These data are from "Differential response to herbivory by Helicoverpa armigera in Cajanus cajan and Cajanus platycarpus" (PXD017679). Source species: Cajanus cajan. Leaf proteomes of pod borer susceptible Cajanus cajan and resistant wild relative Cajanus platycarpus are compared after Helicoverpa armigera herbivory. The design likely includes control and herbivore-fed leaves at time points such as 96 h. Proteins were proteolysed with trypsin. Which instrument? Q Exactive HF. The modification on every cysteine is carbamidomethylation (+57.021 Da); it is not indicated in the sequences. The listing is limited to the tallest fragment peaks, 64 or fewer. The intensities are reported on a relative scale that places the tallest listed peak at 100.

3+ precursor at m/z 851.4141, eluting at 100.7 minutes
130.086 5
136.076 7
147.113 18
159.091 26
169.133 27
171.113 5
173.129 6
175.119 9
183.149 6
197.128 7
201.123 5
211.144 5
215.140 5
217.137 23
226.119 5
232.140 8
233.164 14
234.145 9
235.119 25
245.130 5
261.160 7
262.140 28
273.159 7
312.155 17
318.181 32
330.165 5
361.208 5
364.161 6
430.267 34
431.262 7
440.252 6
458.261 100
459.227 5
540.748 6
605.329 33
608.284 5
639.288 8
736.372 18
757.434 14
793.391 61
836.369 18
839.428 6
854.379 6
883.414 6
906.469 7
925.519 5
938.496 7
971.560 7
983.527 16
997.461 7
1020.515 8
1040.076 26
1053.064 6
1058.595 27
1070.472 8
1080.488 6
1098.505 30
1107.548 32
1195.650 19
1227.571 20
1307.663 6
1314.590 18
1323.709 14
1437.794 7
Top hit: LMPHEFQGGTFSISNLGMFPVDK
Certainty: 99%
PTMs: none
Elemental formula: C116H174N28O33S2
Calculated monoisotopic mass: 2551.2240 Da
Bonds covered: 16 of 22
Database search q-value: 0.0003
Protein: Dihydrolipoamide acetyltransferase component of pyruvate dehydrogenase complex (KK1_040363, A0A151R6Y4)
Residues: 402-424
Measured neutral mass: 2551.220 Da
Identified fragments: 130.086: y1-NH3; 147.113: y1; 169.133: int PV-CO; 171.113: int LG; 173.129: int SI-CO; 197.128: int PV; 201.123: int SI; 217.137: a2; 235.119: int PH; 245.130: b2; 262.140: y2; 312.155: int PVD; 361.208: y3; 364.161: int PHE; 440.252: y4-H2O; 458.261: y4; 459.227: int FPVD; 540.748: b10-H2O^2+; 605.329: y5; 608.284: b5; 639.288: int PHEFQ; 736.372: y6; 793.391: y7; 883.414: b7; 906.469: y8; 997.461: b9; 1020.515: y9; 1080.488: b10-H2O; 1098.505: b10; 1107.548: y10; 1227.571: b11-H2O; 1307.663: y12; 1314.590: b12-H2O